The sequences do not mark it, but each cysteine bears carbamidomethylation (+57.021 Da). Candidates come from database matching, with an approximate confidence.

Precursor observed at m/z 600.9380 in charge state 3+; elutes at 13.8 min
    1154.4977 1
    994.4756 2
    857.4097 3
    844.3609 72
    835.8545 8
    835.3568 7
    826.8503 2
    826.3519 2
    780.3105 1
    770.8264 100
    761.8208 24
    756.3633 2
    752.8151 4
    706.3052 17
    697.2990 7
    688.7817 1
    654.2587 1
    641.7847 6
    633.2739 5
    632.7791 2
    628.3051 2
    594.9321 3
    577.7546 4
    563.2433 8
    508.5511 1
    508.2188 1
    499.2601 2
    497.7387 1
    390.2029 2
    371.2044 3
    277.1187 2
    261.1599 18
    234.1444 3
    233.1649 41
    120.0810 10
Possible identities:
1) IFEEQCHTQEQHSK	high, 99%
Precursor error: +1.4 ppm; Backbone bonds with an ion: 12 of 13; Order not fixed by the main ion series: S13-K14
Assigned peaks:
    1154.4977 1 y9
    994.4756 2 y8
    857.4097 3 y7
    844.3609 72 y13++
    835.8545 8 y13-NH3++
    835.3568 7 y13-H2O++
    826.8503 2 ?
    826.3519 2 ?
    780.3105 1 ?
    770.8264 100 y12++
    761.8208 24 y12-H2O++
    756.3633 2 y6
    752.8151 4 ?
    706.3052 17 y11++
    697.2990 7 y11-H2O++
    688.7817 1 ?
    654.2587 1 ?
    641.7847 6 y10++
    633.2739 5 y10-NH3++
    632.7791 2 y10-H2O++
    628.3051 2 y5
    594.9321 3 precursor-H2O+++
    577.7546 4 y9++
    563.2433 8 y13+++
    508.5511 1 ?
    508.2188 1 ?
    499.2601 2 y4
    497.7387 1 y8++
    390.2029 2 b3
    371.2044 3 y3
    277.1187 2 int FE
    261.1599 18 b2
    234.1444 3 y2
    233.1649 41 a2
    120.0810 10 Imm-F

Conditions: Sample conditions: run type: standard. The fragmentation method was HCD. No biological sample was used; the peptides were synthesised.